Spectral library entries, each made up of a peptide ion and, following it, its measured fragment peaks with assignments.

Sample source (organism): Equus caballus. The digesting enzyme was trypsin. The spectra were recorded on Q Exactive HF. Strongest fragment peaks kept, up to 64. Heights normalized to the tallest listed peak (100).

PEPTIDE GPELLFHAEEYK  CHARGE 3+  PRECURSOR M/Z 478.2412
130.087 66 y1-NH3
130.106 5
136.076 100 imm Y
143.118 7
147.102 5
147.113 65 y1
155.082 68 b2
156.077 7
159.113 6
175.119 17
178.053 5
181.061 5
181.108 6 HA-CO internal
187.108 27
197.128 18
199.108 30 PE-CO internal
199.181 38 LL-CO internal
201.087 10 AE internal
207.113 6
209.103 24 HA internal
210.025 5
215.103 18
215.139 71 EL-CO internal
225.123 10 EL-H2O internal
227.103 11 PE internal
227.176 18 LL internal
233.165 7
237.123 35
243.134 45 EL internal
244.165 5
257.138 5 FH-CO internal
263.143 8
265.118 6
268.108 5
272.171 5
284.124 29 b3
285.134 22 FH internal
292.164 6 y2-H2O
303.753 62
310.176 66 y2
320.136 6
330.129 19 AEE internal
340.188 5 PEL internal
356.171 8 FHA internal
388.682 7 y6++
397.208 5 b4
398.219 9 LFH internal
421.208 17 y3-H2O
439.220 6 y3
462.214 7 y7++
467.189 24 HAEE internal
485.216 9 FHAE internal
568.261 21 y4
598.295 7
612.355 6
614.255 8
622.334 6
630.251 9
639.299 59 y5
727.339 6
776.355 34 y6
923.427 25 y7
951.460 5
1018.913 6
Conf.: 99%